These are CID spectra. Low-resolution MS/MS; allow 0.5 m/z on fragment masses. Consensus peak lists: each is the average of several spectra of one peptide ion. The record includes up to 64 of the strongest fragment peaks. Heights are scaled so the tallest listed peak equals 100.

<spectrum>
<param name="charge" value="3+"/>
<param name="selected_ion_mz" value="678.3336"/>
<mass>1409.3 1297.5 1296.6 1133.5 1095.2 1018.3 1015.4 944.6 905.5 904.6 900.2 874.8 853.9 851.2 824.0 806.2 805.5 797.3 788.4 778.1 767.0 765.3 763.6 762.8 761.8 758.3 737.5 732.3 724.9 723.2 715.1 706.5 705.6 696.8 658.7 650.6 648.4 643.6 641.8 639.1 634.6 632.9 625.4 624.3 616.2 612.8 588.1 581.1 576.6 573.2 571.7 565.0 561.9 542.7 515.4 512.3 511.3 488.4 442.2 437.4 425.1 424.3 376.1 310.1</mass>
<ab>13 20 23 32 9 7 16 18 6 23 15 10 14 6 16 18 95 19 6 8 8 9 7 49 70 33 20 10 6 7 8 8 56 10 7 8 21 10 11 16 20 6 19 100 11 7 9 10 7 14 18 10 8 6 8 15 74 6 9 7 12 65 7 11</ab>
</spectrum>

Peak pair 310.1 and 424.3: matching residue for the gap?
The two peaks differ by 114.2; this matches asparagine (N), residue mass 114.0.

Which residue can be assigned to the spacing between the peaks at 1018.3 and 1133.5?
For a gap of 115.2, the match is aspartate (D), with residue mass 115.0.

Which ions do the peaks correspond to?
y2 +YK 310.1, y3 +N 424.3, y4 +S 511.3, y5 +I 624.3, y6 +I 737.5, y8 +DY 1015.4, y9 2+ +L 565.0, y13 2+ 788.4, b7 758.3, b9 +FL 1018.3, b10 +D 1133.5, b11 +Y 1296.6, b12 2+ +I 705.6, b13 2+ +I 761.8, b14 2+ +S 805.5, b4-NH3 442.2, y3 isotope 425.1, y4 isotope 512.3, y5 isotope 625.4, b11 isotope 1297.5

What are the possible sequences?
TQNDLGEFLDYIISNYK
Match confidence: 0.99
Other contenders: none in contention

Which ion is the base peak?
m/z: 624.3 | Ion: y5 | Description: the last 5 residues (ISNYK), charge 1+

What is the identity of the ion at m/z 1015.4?
m/z 1015.4 is due to y8, that is, the last 8 residues (DYIISNYK), charge 1+.

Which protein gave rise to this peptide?
BTB/POZ domain-containing protein 3 (btb3, Q10225), residues 274 to 290.